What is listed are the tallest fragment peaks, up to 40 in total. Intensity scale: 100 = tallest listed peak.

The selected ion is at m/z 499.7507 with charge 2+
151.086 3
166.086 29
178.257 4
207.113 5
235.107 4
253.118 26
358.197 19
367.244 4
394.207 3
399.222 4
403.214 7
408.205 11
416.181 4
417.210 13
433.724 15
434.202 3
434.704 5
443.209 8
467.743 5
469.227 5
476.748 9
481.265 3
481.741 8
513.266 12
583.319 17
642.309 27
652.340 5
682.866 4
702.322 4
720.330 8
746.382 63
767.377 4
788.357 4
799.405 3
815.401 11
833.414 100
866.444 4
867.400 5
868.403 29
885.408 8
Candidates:
1. LPRTDYSF (high)
PTMs: none
Precursor mass error: -0.0 ppm
Intensity explained: 63%
Bonds covered: 6 of 7
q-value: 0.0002
Source protein: HLA class II histocompatibility antigen, DP alpha 1 chain (HLA-DPA1, P20036)
Position in protein: 169-176
Taxon: Homo sapiens
Observed mass: 997.487 Da
Residues whose order the peaks leave open: T4-D5
Fragment matches: 166.086 y1 +F | 253.118 y2 +S | 416.181 y3 +Y | 788.357 y6 +RTD | 885.408 y7 +P | 443.209 y7 2+ | 367.244 b3 +LPR | 583.319 b5 +TD | 746.382 b6 +Y | 833.414 b7 +S | 417.210 b7 2+ | 235.107 y2-H2O | 867.400 y7-H2O | 434.202 y7-H2O 2+ | 815.401 b7-H2O | 408.205 b7-H2O 2+ | 720.330 int(PRTDYS)
Apparently also in the isolation window: SPVTQEPEL/2 at m/z 500.25, with 358.197 y3 | 513.266 b5 | 642.309 b6 | 868.403 b8

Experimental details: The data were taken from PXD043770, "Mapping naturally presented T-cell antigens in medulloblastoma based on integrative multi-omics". Sample origin: Homo sapiens. Recorded for this sample: material: brain tumor tissue; clinical group: medulloblastoma; extract: HLA class I immunoprecipitation (W6/32). There was no protease digestion in this experiment. The fragmentation method was CID, and the measurements were made on Orbitrap Fusion Lumos.